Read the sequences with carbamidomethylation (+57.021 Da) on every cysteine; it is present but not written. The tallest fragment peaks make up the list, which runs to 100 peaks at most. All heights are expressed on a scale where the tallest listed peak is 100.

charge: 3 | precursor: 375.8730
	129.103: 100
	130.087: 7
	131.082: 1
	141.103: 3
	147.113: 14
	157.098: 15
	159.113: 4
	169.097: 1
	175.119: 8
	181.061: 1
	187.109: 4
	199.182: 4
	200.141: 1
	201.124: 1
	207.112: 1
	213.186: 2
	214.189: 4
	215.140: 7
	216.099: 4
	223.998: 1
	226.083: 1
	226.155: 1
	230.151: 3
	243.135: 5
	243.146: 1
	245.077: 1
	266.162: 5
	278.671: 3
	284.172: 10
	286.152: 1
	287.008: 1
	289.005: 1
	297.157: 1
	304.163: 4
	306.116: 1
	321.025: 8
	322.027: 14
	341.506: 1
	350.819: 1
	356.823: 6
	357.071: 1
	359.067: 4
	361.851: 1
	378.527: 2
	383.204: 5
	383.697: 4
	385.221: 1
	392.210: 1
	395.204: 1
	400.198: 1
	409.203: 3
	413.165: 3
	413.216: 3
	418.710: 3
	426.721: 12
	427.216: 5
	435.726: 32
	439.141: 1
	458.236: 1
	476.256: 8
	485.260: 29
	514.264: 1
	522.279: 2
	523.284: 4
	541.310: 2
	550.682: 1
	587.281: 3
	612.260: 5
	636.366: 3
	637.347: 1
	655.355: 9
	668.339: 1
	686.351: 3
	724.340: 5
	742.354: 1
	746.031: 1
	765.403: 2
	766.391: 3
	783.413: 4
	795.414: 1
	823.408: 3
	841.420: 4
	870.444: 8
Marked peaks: 147.113 = y1 | 284.172 = y2 | 413.216 = y3 | 207.112 = y3 2+ | 541.310 = y4 | 655.355 = y5 | 783.413 = y6 | 392.210 = y6 2+ | 870.444 = y7 | 435.726 = y7 2+ | 485.260 = y8 2+ | 157.098 = b2 | 130.087 = y1-NH3 | 266.162 = y2-H2O | 395.204 = y3-H2O | 637.347 = y5-H2O | 765.403 = y6-H2O | 766.391 = y6-NH3 | 383.204 = y6-H2O 2+ | 383.697 = y6-NH3 2+ | 426.721 = y7-H2O 2+ | 427.216 = y7-NH3 2+ | 476.256 = y8-H2O 2+ | 129.103 = a2 | 159.113 = int(VS-CO) | 169.097 = int(VS-H2O) | 187.109 = int(VS) | 216.099 = int(SQ) | 243.146 = int(NK) | 458.236 = int(SQNK)
ID: GVVSQNKEHK - 0.99
Modified residues: none
Formula: C47H80N16O16
Calculated monoisotopic mass: 1124.5938 Da
Precursor mass error: +3.0 ppm
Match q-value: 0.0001
Neutral mass: 1124.597 Da

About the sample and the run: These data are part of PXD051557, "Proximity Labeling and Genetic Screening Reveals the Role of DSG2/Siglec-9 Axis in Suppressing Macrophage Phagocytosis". Source organism: Homo sapiens. Digest: trypsin. Run on Q Exactive, fragmented with HCD.